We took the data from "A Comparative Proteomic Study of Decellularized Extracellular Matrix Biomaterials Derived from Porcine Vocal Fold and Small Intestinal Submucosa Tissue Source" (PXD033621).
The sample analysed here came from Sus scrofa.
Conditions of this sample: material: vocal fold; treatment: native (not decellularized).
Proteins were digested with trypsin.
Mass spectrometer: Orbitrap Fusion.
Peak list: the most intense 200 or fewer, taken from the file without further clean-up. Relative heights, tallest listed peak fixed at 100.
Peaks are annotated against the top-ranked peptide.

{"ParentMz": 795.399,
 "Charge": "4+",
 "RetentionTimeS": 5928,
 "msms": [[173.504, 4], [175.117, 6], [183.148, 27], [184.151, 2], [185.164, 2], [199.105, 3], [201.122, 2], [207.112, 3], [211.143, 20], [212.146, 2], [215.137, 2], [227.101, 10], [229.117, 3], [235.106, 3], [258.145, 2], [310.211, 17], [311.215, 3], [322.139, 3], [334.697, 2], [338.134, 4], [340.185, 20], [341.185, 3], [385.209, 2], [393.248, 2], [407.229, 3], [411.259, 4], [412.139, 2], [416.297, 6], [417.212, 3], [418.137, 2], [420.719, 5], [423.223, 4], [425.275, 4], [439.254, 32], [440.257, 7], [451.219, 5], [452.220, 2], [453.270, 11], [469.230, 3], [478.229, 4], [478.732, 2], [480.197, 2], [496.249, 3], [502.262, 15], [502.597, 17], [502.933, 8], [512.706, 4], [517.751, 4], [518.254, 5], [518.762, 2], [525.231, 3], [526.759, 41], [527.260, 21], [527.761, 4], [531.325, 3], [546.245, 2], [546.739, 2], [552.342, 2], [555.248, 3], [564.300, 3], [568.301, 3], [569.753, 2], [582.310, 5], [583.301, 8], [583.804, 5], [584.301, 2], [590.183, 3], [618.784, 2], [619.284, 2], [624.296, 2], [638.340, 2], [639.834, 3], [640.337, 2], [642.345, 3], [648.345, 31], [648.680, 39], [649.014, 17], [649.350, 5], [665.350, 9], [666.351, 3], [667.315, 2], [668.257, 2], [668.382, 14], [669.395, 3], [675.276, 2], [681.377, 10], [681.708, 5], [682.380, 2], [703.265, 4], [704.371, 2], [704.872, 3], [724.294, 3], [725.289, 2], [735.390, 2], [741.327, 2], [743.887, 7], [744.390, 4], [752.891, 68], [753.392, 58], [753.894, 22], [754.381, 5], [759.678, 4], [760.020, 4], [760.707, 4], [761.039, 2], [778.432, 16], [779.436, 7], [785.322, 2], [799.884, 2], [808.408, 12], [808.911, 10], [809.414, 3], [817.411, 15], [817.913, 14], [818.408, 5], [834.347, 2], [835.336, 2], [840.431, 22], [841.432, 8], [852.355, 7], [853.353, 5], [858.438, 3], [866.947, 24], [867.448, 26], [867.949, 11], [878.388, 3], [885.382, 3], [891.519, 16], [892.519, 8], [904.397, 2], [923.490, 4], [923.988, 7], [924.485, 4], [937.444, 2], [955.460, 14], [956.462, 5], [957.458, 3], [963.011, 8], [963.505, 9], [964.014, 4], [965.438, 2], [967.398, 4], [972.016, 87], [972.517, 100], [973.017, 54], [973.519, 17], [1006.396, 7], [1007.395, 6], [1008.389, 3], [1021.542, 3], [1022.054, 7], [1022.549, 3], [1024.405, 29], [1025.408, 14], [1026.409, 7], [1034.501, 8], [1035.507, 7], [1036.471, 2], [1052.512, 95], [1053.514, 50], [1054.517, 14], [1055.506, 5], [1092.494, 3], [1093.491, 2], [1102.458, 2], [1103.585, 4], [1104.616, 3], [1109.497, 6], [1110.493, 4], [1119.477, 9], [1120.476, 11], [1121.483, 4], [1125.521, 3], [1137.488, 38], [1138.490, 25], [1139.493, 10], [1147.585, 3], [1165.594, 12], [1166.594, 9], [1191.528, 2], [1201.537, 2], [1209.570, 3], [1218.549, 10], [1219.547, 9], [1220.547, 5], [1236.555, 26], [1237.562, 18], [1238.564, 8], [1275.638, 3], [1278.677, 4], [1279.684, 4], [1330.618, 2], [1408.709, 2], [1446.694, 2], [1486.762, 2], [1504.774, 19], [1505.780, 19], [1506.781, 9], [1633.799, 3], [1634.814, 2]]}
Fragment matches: 175.117 y1, 183.148 int(PI-CO), 184.151 int(PI-CO)+i, 199.105 int(EP-CO), 201.122 int(SI), 207.112 a2, 211.143 int(PI), 212.146 int(PI)+i, 227.101 int(EP), 229.117 int(VE), 235.106 b2, 310.211 int(IVP), 311.215 int(IVP)+i, 322.139 b3, 334.697 y5(2+), 340.185 int(PEI), 385.209 int(N[Deamidated]GIV), 416.297 y3, 417.212 b4-H2O, 418.137 int(C[Carboxymethyl]QQ), 420.719 y7(2+), 439.254 int(PIVE), 440.257 int(PIVE)+i, 453.270 int(PEIL), 469.230 y8-H2O(2+), 478.229 y8(2+), 478.732 y8(2+)+i, 502.262 y13(3+), 502.597 y13(3+)+i, 502.933 y13(3+)+2i, 517.751 y9-H2O(2+), 518.254 y9-H2O(2+)+i, 526.759 y9(2+), 527.260 y9(2+)+i, 527.761 y9(2+)+2i, 531.325 y4, 583.301 y10(2+), 583.804 y10(2+)+i, 584.301 y10(2+)+2i, 648.345 y17(3+), 648.680 y17(3+)+i, 649.014 y17(3+)+2i, 649.350 y17(3+)+3i, 665.350 int(PIVEPE), 666.351 int(PIVEPE)+i, 668.382 y5, 704.371 y12(2+), 704.872 y12(2+)+i, 724.294 b6, 743.887 y13-H2O(2+), 744.390 y13-H2O(2+)+i, 752.891 y13(2+), 753.392 y13(2+)+i, 753.894 y13(2+)+2i, 808.408 y14-H2O(2+), 808.911 y14-H2O(2+)+i, 809.414 y14-H2O(2+)+2i, 817.411 y14(2+), 817.913 y14(2+)+i, 818.408 y14(2+)+2i, 834.347 b7-H2O, 840.431 y7, 841.432 y7+i, 852.355 b7, 853.353 b7+i, 858.438 y15-NH3(2+), 866.947 y15(2+), 867.448 y15(2+)+i, 867.949 y15(2+)+2i, 923.490 y16(2+), 923.988 y16(2+)+i, 924.485 y16(2+)+2i, 937.444 y8-H2O, 955.460 y8, 956.462 y8+i, 957.458 y8+2i, 963.011 y17-H2O(2+), 963.505 y17-H2O(2+)+i, 964.014 y17-H2O(2+)+2i, 972.016 y17(2+), 972.517 y17(2+)+i, 973.017 y17(2+)+2i, 973.519 y17(2+)+3i, 1006.396 b9-H2O, 1007.395 b9-H2O+i, 1021.542 y18(2+), 1024.405 b9, 1025.408 b9+i, 1026.409 b9+2i, 1034.501 y9-H2O, 1035.507 y9-H2O+i, 1052.512 y9, 1053.514 y9+i, 1054.517 y9+2i, 1109.497 a10, 1110.493 a10+i, 1119.477 b10-H2O, 1120.476 b10-H2O+i, 1121.483 b10-H2O+2i, 1137.488 b10, 1138.490 b10+i, 1139.493 b10+2i, 1147.585 y10-H2O, 1165.594 y10, 1166.594 y10+i, 1218.549 b11-H2O, 1219.547 b11-H2O+i, 1220.547 b11-H2O+2i, 1236.555 b11, 1237.562 b11+i, 1238.564 b11+2i, 1278.677 y11, 1279.684 y11+i, 1446.694 b13, 1486.762 y13-H2O, 1504.774 y13, 1505.780 y13+i, 1506.781 y13+2i
Interpretation: YASIC[Carboxymethyl]QQN[Deamidated]GIVPIVEPEILPDGDHDLKR (prob. 0.95)
Mods: carboxymethylation on C5 and deamidation on N8; Formula: C139H220N36O47S; Calculated monoisotopic mass: 3177.5652 Da; Share of listed intensity explained: 85%; Cleavages seen: 21 of 27; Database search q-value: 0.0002; Precursor neutral mass: 3177.567 Da; Order not fixed by the main ion series: Y1-A2, I4-Q6, N8-G9, G22-D23, L26-K27